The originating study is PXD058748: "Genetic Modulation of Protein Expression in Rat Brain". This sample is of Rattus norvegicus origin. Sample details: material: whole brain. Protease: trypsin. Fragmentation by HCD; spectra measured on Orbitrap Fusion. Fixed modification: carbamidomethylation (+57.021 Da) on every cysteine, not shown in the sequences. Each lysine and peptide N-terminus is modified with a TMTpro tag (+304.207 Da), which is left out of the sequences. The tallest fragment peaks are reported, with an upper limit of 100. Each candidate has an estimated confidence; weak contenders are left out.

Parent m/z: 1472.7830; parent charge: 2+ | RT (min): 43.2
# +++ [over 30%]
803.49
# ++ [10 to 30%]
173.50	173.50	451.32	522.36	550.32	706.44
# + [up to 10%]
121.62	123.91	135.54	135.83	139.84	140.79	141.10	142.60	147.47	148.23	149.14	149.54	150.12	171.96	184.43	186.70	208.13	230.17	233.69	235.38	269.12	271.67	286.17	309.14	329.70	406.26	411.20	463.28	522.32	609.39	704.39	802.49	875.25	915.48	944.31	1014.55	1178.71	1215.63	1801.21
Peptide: TGSPGGPGVGGSPGGGAAGASTSLPPSAK
Posterior probability: 90%
PTMs: only the fixed ones
Molecular formula: C113[13C]14H208N32[15N]4O43
Calculated monoisotopic mass: 2943.5547 Da
Precursor error: -1.1 ppm
Protein: Cytoplasmic dynein 1 light intermediate chain 1 (Dync1li1, Q9QXU8)
Position in protein: 456-484
Species: Rattus norvegicus
Observed mass: 2943.551 Da
Peak labels:
ion	m/z
int GGPG	269.12
b1	406.26
int PGGGAA	411.20
y1	451.32
b2	463.28
a3	522.32
y2	522.36
b3	550.32
y3	609.39
b5	704.39
y4	706.44
y5	803.49
b8	915.48
b9	1014.55
b12	1215.63